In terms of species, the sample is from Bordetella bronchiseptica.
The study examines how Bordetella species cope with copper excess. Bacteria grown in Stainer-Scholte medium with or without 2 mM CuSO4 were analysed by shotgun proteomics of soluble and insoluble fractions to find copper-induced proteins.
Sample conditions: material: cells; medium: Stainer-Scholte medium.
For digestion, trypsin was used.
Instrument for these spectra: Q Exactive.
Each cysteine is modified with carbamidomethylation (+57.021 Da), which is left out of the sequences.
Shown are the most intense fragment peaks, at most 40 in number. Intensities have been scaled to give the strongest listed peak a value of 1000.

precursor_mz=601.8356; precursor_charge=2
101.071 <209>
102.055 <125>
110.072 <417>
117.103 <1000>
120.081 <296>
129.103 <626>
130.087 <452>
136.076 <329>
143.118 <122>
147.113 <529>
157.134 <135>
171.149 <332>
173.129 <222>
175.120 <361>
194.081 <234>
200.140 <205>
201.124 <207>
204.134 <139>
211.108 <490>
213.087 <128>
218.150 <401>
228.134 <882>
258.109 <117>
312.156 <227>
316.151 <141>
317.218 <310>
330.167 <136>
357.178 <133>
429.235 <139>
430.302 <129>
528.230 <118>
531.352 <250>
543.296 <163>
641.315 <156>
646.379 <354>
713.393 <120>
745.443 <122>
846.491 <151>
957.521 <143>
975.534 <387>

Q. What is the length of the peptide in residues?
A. A total of 11 residues.

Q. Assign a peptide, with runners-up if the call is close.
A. {"VQETVDTLVAK": "99%"}

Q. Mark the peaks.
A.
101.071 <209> [immonium Q]
102.055 <125> [immonium E]
110.072 <417> [?]
117.103 <1000> [?]
120.081 <296> [?]
129.103 <626> [y1-18]
130.087 <452> [y1-17]
136.076 <329> [?]
143.118 <122> [?]
147.113 <529> [y1]
157.134 <135> [?]
171.149 <332> [?]
173.129 <222> [?]
175.120 <361> [?]
194.081 <234> [?]
200.140 <205> [a2]
201.124 <207> [y2-17]
204.134 <139> [?]
211.108 <490> [b2-17]
213.087 <128> [?]
218.150 <401> [y2]
228.134 <882> [b2]
258.109 <117> [internal QE]
312.156 <227> [internal ETV-18]
316.151 <141> [internal TVD]
317.218 <310> [y3]
330.167 <136> [internal ETV]
357.178 <133> [b3]
429.235 <139> [internal VDTL]
430.302 <129> [y4]
528.230 <118> [?]
531.352 <250> [y5]
543.296 <163> [y10-18(2+)]
641.315 <156> [?]
646.379 <354> [y6]
713.393 <120> [?]
745.443 <122> [y7]
846.491 <151> [y8]
957.521 <143> [y9-18]
975.534 <387> [y9]

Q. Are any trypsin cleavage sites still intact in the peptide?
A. None present.